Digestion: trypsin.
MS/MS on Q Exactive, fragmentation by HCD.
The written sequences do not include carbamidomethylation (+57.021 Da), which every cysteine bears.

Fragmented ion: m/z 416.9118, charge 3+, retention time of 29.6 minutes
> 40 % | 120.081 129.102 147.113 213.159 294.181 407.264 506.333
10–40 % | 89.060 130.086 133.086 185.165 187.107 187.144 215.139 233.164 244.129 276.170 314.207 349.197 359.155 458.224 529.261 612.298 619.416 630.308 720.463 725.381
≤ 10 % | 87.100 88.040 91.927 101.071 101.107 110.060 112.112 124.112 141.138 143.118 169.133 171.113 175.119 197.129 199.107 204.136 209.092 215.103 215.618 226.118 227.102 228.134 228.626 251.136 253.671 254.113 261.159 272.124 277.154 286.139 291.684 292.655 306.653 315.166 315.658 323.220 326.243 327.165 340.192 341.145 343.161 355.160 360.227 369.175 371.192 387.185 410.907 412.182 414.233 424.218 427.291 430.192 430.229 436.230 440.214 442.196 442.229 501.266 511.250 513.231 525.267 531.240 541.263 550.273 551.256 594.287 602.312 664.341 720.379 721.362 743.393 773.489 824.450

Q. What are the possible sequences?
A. DKDVATLVLFK (confidence 99%)

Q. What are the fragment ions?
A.
- a1, 88.040
- K immonium, 101.107
- F immonium, 120.081
- y1-H2O, 129.102
- y1-NH3, 130.086
- int. VA-CO, 143.118
- y1, 147.113
- int. VA, 171.113
- int. LV-CO, 185.165
- int. DV-CO, 187.107
- int. TL-CO, 187.144
- int. TL-H2O, 197.129
- y3 2+, 204.136
- int. LV, 213.159
- int. DV, 215.103
- int. TL, 215.139
- b2-H2O, 226.118
- b2-NH3, 227.102
- int. LF-CO, 233.164
- b2, 244.129
- y4 2+, 253.671
- int. LF, 261.159
- y2-H2O, 276.170
- y2-NH3, 277.154
- int. DVA, 286.139
- y2, 294.181
- b6-H2O 2+, 306.653
- int. TLV, 314.207
- b6 2+, 315.658
- int. LVL, 326.243
- b3-H2O, 341.145
- b3, 359.155
- int. VLF, 360.227
- int. DVAT, 387.185
- y3, 407.264
- parent-H2O 3+, 410.907
- int. KDVA, 414.233
- int. TLVL, 427.291
- a4, 430.229
- b4-H2O, 440.214
- b4, 458.224
- a5, 501.266
- y4, 506.333
- b5-H2O, 511.250
- b5, 529.261
- a6, 602.312
- b6-H2O, 612.298
- y5, 619.416
- b6, 630.308
- y6, 720.463
- b7-H2O, 725.381
- b7, 743.393
- y7-H2O, 773.489
- b8-H2O, 824.450

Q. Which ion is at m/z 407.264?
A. Ion y3 is the peak at m/z 407.264: the last 3 residues (LFK), charge 1+.

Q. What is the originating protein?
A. Uncharacterized protein (Cthe_1212, A3DER5, Acetivibrio thermocellus), residues 157 to 167.

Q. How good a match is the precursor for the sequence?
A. The mass error is +0.8 ppm, as the calculated m/z is 416.9115.